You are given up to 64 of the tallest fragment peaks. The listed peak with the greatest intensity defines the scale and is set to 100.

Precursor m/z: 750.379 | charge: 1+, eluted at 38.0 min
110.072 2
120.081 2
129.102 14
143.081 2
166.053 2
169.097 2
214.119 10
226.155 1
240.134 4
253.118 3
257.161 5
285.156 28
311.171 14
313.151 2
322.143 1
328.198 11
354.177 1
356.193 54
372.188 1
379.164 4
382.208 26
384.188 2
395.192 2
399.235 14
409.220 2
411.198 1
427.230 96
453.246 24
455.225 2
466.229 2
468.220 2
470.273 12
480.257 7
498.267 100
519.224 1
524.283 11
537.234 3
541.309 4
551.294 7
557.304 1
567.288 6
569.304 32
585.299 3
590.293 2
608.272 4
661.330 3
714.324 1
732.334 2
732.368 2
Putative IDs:
* AAAAAAAAY, probability 0.80
* AAAAAAASF, probability 0.15
The fragments do not clearly separate these candidates.
Precursor neutral mass: 749.372 Da
Annotated peaks, assuming the first: {"498.27": "b7", "427.23": "b6", "356.19": "b5", "569.30": "b8", "285.16": "b4", "399.24": "a6", "470.27": "a7", "328.20": "a5", "214.12": "b3", "480.26": "b7-H2O", "551.29": "b8-H2O", "257.16": "a4", "541.31": "a8", "253.12": "y2", "395.19": "y4", "409.22": "b6-H2O", "466.23": "y5", "732.37": "p-H2O", "143.08": "b2"}

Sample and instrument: Species in the dataset: Homo sapiens and Human immunodeficiency virus 1. The peptides were measured without protease digestion. Tandem mass spectra were obtained on Q Exactive HF.